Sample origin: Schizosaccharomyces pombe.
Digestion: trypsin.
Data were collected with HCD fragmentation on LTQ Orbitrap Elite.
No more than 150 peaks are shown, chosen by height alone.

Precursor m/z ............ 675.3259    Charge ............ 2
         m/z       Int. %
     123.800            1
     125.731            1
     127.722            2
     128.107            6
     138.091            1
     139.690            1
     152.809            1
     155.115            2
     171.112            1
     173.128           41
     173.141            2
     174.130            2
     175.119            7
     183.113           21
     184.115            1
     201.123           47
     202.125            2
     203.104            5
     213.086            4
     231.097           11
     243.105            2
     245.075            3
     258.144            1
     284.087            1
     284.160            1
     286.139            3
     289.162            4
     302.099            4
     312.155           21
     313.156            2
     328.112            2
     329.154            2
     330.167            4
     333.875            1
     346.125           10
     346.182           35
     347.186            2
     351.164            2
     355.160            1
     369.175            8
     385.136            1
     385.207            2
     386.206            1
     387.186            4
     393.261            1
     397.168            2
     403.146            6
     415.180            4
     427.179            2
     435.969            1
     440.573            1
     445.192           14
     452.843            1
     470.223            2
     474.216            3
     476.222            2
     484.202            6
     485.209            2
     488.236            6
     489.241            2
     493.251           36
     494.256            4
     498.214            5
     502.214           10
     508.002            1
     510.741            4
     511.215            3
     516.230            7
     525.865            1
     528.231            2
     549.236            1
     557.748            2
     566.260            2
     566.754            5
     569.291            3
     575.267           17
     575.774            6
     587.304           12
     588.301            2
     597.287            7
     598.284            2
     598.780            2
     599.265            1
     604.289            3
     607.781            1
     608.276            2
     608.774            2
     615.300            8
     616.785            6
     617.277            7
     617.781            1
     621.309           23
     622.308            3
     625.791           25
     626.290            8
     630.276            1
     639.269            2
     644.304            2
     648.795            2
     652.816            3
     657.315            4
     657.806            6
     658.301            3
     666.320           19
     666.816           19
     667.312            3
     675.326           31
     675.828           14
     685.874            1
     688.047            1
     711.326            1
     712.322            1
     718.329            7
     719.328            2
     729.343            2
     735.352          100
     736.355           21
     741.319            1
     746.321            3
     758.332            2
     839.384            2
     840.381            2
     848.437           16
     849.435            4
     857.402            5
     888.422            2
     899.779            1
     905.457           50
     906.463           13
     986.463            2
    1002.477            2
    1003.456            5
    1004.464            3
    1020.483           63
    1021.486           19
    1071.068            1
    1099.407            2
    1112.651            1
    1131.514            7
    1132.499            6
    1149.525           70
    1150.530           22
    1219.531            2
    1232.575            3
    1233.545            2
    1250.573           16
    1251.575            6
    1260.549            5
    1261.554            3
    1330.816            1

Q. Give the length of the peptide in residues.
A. A total of 12 residues.

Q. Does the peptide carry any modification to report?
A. Modifications to report: none.

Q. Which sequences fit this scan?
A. VTEDGINQFGNR 0.99

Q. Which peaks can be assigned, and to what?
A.
y1: 175.119
y2: 289.162
y3: 346.182
y4: 493.251
y5: 621.309
y6: 735.352
y7: 848.437
y8: 905.457
y9: 1020.483
y9++: 510.741
y10: 1149.525
y10++: 575.267
y11: 1250.573
y11++: 625.791
b2: 201.123
b3: 330.167
b4: 445.192
b5: 502.214
b6: 615.300
b7: 729.343
b8: 857.402
y3-NH3: 329.154
y4-NH3: 476.222
y6-NH3: 718.329
y9-H2O: 1002.477
y9-NH3: 1003.456
y10-H2O: 1131.514
y10-NH3: 1132.499
y10-H2O++: 566.260
y10-NH3++: 566.754
y11-H2O: 1232.575
y11-NH3: 1233.545
y11-H2O++: 616.785
y11-NH3++: 617.277
b2-H2O: 183.113
b3-H2O: 312.155
b4-H2O: 427.179
b5-H2O: 484.202
b6-H2O: 597.287
b7-H2O: 711.326
b8-H2O: 839.384
b9-H2O: 986.463
a2: 173.128
a5: 474.216
a6: 587.304
p-H2O++: 666.320
p++: 675.326
internal-GI: 171.112
internal-TE-CO: 203.104
internal-TE-H2O: 213.086
internal-TE: 231.097
internal-ED: 245.075
internal-EDG-H2O: 284.087
internal-DGI: 286.139
internal-EDG: 302.099
internal-TED-H2O: 328.112
internal-TED: 346.125
internal-TEDG: 403.146
internal-EDGI: 415.180
a2 iso1: 174.130
b2-H2O iso1: 184.115
b2 iso1: 202.125
b3-H2O iso1: 313.156
y3 iso1: 347.186
b5-H2O iso1: 485.209
y4 iso1: 494.256
y10++ iso1: 575.774
y11-NH3++ iso1: 617.781
y5 iso1: 622.308
y11++ iso1: 626.290
p-H2O++ iso1: 666.816
p++ iso1: 675.828
y6-NH3 iso1: 719.328
y6 iso1: 736.355
y7 iso1: 849.435
y8 iso1: 906.463
y9-NH3 iso1: 1004.464
y9 iso1: 1021.486
y10 iso1: 1150.530
y11 iso1: 1251.575